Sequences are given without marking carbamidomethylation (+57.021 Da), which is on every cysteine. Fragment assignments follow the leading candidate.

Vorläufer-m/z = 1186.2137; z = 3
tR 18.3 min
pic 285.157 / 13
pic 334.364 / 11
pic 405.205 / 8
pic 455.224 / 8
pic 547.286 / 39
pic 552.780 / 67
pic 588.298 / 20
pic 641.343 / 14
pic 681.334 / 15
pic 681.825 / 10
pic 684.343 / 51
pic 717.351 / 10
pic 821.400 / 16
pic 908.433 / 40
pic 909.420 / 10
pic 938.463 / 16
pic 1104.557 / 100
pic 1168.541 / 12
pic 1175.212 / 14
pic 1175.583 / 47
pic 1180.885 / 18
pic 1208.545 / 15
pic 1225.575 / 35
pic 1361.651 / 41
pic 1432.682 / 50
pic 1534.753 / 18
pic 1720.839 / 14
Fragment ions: 405.21 is y3+ | 547.29 is y5+ | 684.34 is y6+ | 821.40 is y7+ | 908.43 is y8+ | 1104.56 is y10+ | 552.78 is y10++ | 1175.58 is y11+ | 588.30 is y11++ | 1361.65 is y13+ | 681.33 is y13++ | 1432.68 is y14+ | 285.16 is b2+ | 641.34 is b5+ | 938.46 is b8+ | 1168.54 is b10+ | 1225.58 is b11+ | 1208.55 is b11-NH3+
Assignment: (+43.01)-QIAERPAEETGPQEEEGETAGEAPVSHHAATER
Match confidence: strong, 90%
Close rivals: none close
Mods: carbamylation on the N-terminus; Calculated mass: 3555.6098 Da; Matched intensity: 84%; Organism: Homo sapiens; Precursor neutral mass: 3555.619 Da; Order not shown by the fragments: Q1-I2, A3-R5, P6-E8, E9-T10, P12-T19, G21-E22, P24-V25, T31-R33

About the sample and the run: The origin of the sample is Homo sapiens. Experimental condition: material: lung tissue; clinical group: adjacent non-tumor lung; method: label-free LC-MS/MS, Q Exactive, basic reversed-phase fractionation; fraction: bRPLC fraction 09. Cleavage enzyme: trypsin. The method of fragmentation was HCD.